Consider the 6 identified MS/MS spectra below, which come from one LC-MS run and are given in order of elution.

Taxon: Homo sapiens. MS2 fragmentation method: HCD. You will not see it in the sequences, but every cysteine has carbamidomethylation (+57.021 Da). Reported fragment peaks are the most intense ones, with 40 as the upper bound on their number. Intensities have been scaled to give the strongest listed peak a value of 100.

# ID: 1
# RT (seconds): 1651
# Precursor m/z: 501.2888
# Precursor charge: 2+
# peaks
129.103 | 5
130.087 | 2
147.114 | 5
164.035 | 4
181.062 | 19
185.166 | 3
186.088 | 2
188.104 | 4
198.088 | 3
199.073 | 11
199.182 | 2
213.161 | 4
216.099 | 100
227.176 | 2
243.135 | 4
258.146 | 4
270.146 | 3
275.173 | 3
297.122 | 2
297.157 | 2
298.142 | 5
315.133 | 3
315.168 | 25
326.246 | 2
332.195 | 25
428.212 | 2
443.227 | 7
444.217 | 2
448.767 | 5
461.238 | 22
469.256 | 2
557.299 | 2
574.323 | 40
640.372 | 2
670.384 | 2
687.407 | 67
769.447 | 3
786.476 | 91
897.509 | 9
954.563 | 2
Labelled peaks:
m/z 216.099: b2
m/z 786.476: y7
m/z 687.407: y6
m/z 574.323: y5
m/z 315.168: b3
m/z 332.195: y3
m/z 461.238: y4
m/z 199.073: b2-NH3
m/z 897.509: y8-NH3
m/z 443.227: y4-H2O
m/z 129.103: y1-H2O
m/z 147.114: y1
m/z 448.767: y8-H2O²⁺
m/z 298.142: b3-NH3
m/z 188.104: a2
m/z 243.135: LE internal
m/z 213.161: VL internal
m/z 258.146: y2-NH3
m/z 198.088: b2-H2O
m/z 185.166: VL-CO internal
m/z 769.447: y7-NH3
m/z 275.173: y2
m/z 315.133: EGQ internal
m/z 670.384: b6
m/z 227.176: LL internal
m/z 186.088: GQ internal
m/z 130.087: y1-NH3
m/z 297.157: b3-H2O
m/z 297.122: EGQ-H2O internal
m/z 326.246: VLL internal
m/z 557.299: y5-NH3
m/z 199.182: LL-CO internal
Candidate peptides:
1. SQVLLEGQK (99%)
Error: +7.7 ppm; Protein match: E3 ubiquitin-protein ligase CBL-C (CBLC, Q9ULV8)

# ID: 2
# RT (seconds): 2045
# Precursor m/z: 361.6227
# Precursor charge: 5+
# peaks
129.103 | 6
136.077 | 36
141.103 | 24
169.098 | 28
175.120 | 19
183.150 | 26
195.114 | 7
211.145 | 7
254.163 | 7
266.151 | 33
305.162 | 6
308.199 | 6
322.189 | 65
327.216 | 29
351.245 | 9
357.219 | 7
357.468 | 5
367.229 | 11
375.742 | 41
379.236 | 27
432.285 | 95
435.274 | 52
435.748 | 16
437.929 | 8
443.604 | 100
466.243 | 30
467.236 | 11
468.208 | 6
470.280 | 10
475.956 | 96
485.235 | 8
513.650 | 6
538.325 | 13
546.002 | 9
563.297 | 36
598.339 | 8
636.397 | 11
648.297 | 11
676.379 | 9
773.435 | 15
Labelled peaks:
m/z 443.604: y11³⁺
m/z 475.956: y12³⁺
m/z 432.285: y7²⁺
m/z 375.742: y6²⁺
m/z 563.297: PPRPD internal
m/z 266.151: b3
m/z 466.243: PRPD internal
m/z 327.216: y5²⁺
m/z 169.098: b2
m/z 379.236: b4
m/z 183.150: PL-CO internal
m/z 141.103: a2
m/z 175.120: y1
m/z 538.325: y9²⁺
m/z 636.397: y5-NH3
m/z 367.229: y6-NH3²⁺
m/z 676.379: PPRPDL internal
m/z 546.002: y14³⁺
m/z 211.145: PL internal
m/z 195.114: PP internal
m/z 254.163: y2-H2O
m/z 513.650: y13³⁺
m/z 308.199: PPL internal
Candidate peptides:
1. APPLPPRPDLPPRKPR (99%)
Error: +7.7 ppm; Protein match: E3 ubiquitin-protein ligase CBL-C (CBLC, Q9ULV8)

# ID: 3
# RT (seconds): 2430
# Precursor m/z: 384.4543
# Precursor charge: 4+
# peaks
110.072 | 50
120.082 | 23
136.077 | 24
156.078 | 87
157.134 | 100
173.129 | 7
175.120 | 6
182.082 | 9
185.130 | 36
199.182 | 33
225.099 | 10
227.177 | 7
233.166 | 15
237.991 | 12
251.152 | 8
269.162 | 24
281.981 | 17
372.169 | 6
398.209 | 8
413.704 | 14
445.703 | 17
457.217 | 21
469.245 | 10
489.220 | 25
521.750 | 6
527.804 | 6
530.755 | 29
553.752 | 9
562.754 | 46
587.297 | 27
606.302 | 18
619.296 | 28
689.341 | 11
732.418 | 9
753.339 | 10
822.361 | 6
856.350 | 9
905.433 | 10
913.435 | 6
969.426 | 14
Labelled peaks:
m/z 157.134: a2
m/z 156.078: y1
m/z 110.072: Imm-H
m/z 562.754: y9²⁺
m/z 185.130: b2
m/z 199.182: II-CO internal
m/z 530.755: y9-CH4SO²⁺
m/z 619.296: y10²⁺
m/z 587.297: y10-CH4SO²⁺
m/z 489.220: y8²⁺
m/z 269.162: y2
m/z 120.082: Imm-F
m/z 457.217: y8-CH4SO²⁺
m/z 606.302: y5
m/z 445.703: y7²⁺
m/z 413.704: y7-CH4SO²⁺
m/z 689.341: y6-CH4SO
m/z 753.339: y6
m/z 469.245: y4
m/z 225.099: SH internal
m/z 553.752: y9-H2O²⁺
m/z 398.209: y3
m/z 251.152: y2-H2O
m/z 227.177: II internal
m/z 913.435: y8-CH4SO
m/z 372.169: FSH internal
Candidate peptides:
1. LAIIFSHM[+15.9949]HAELH (99%)
Error: +7.7 ppm; Protein match: E3 ubiquitin-protein ligase CBL-C (CBLC, Q9ULV8)

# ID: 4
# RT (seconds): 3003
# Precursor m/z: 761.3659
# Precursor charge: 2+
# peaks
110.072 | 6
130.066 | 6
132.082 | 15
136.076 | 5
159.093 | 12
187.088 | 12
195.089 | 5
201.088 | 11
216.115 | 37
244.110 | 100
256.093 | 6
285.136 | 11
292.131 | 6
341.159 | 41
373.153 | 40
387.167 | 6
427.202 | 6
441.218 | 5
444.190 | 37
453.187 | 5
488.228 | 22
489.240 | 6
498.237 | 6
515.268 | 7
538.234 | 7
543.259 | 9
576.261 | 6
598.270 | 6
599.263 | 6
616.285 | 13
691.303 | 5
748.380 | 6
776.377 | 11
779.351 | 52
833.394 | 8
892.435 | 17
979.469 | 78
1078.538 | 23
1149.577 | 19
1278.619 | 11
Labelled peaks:
m/z 244.110: b2
m/z 979.469: y8
m/z 779.351: y6
m/z 341.159: y3
m/z 373.153: b3
m/z 444.190: b4
m/z 216.115: a2
m/z 1078.538: y9
m/z 488.228: y4
m/z 1149.577: y10
m/z 892.435: y7
m/z 616.285: y5
m/z 159.093: Imm-W
m/z 1278.619: y11
m/z 201.088: EA internal
m/z 285.136: FH internal
m/z 543.259: b5
m/z 515.268: a5
m/z 110.072: Imm-H
m/z 292.131: YQ internal
m/z 599.263: y5-NH3
m/z 576.261: YQFH internal
m/z 387.167: WEA internal
m/z 195.089: HG internal
m/z 136.076: Imm-Y
Candidate peptides:
1. GWEAVSIYQFHGQ (99%)
Error: +8.2 ppm; Protein match: E3 ubiquitin-protein ligase CBL-C (CBLC, Q9ULV8)

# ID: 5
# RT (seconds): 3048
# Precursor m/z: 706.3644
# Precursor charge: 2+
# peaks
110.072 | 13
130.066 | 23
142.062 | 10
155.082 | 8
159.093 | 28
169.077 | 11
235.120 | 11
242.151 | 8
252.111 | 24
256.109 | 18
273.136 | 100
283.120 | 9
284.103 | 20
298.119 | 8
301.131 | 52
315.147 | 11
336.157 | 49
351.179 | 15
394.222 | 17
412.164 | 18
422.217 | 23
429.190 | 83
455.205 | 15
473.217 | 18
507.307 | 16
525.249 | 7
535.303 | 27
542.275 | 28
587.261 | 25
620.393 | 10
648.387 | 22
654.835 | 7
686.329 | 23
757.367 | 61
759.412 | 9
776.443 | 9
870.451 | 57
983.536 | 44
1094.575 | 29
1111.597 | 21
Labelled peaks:
m/z 273.136: a2
m/z 429.190: b3
m/z 757.367: y7
m/z 870.451: y8
m/z 301.131: b2
m/z 336.157: y3
m/z 983.536: y9
m/z 1094.575: y10-NH3
m/z 542.275: b4
m/z 159.093: Imm-W
m/z 587.261: y5
m/z 252.111: NH internal
m/z 686.329: y6
m/z 422.217: AVNH internal
m/z 1111.597: y10
m/z 284.103: b2-NH3
m/z 412.164: b3-NH3
m/z 473.217: y4
m/z 455.205: y4-H2O
m/z 351.179: VNH internal
m/z 110.072: Imm-H
m/z 235.120: HP internal
m/z 315.147: WQ internal
m/z 283.120: b2-H2O
m/z 155.082: PG internal
m/z 242.151: QL internal
m/z 525.249: b4-NH3
Candidate peptides:
1. NWQLLAVNHPGY (99%)
Error: +6.9 ppm; Protein match: E3 ubiquitin-protein ligase CBL-C (CBLC, Q9ULV8)

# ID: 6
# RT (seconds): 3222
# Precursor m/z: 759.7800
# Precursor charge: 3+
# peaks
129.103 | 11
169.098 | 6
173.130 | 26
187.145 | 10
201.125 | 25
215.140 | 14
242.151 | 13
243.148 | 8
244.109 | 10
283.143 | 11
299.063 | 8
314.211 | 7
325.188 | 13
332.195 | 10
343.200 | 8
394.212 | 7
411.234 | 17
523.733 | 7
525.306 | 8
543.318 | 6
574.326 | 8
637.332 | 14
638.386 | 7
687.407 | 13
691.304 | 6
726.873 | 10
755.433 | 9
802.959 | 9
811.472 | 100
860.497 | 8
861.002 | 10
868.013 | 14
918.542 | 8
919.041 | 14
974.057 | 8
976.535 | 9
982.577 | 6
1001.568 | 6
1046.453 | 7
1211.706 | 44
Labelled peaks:
m/z 811.472: y15²⁺
m/z 1211.706: y11
m/z 173.130: a2
m/z 201.125: b2
m/z 919.041: y17²⁺+i
m/z 215.140: TI internal
m/z 868.013: y16²⁺
m/z 325.188: LQT-H2O internal
m/z 242.151: LQ internal
m/z 687.407: y6
m/z 283.143: PAN internal
m/z 129.103: y1-H2O
m/z 187.145: TI-CO internal
m/z 332.195: y3
m/z 802.959: y15-NH3²⁺
m/z 974.057: y18-NH3²⁺
m/z 243.148: NK internal
m/z 918.542: y17²⁺
m/z 574.326: y5
m/z 525.306: b5-H2O
m/z 343.200: LQT internal
m/z 638.386: b6-H2O
m/z 314.211: b3
m/z 982.577: y18²⁺
m/z 1001.568: y9
m/z 543.318: b5
m/z 169.098: PA internal
Candidate peptides:
1. SILQTIPANKPLSQVLLEGQK (99%)
Error: +3.4 ppm; Protein match: E3 ubiquitin-protein ligase CBL-C (CBLC, Q9ULV8)